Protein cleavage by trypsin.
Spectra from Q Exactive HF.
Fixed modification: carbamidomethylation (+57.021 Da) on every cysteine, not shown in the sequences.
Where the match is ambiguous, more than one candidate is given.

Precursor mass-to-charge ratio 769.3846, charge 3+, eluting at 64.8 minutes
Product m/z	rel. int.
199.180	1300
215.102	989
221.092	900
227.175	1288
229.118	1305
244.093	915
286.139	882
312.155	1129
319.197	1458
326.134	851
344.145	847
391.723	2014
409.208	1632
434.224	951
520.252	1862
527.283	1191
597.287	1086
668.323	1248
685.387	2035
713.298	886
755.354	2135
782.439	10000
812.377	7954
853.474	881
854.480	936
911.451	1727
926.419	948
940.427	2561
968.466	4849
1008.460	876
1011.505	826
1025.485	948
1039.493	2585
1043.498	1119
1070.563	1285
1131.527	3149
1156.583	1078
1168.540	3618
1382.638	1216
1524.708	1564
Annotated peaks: 685.387 (y6) | 782.439 (y7 +P) | 391.723 (y7 2+) | 853.474 (y8 +A) | 713.298 (b6) | 940.427 (b8 +LN) | 1039.493 (b9 +V) | 520.252 (b9 2+) | 1168.540 (b10 +E) | 1382.638 (b12 +VD) | 1524.708 (b14 +AA) | 1011.505 (a9) | 286.139 (int(LGD)) | 312.155 (int(PVD)) | 326.134 (int(EVD-H2O)) | 344.145 (int(EVD)) | 409.208 (int(PPVD)) | 854.480 (y8 isotope)
Proposed sequence: CQ[Ammonia-loss]LGDRLNVEVDAAPPVDLNK
Estimated probability: 0.35
Alternative assignments: other, 0.65
Precursor neutral mass: 2305.132 Da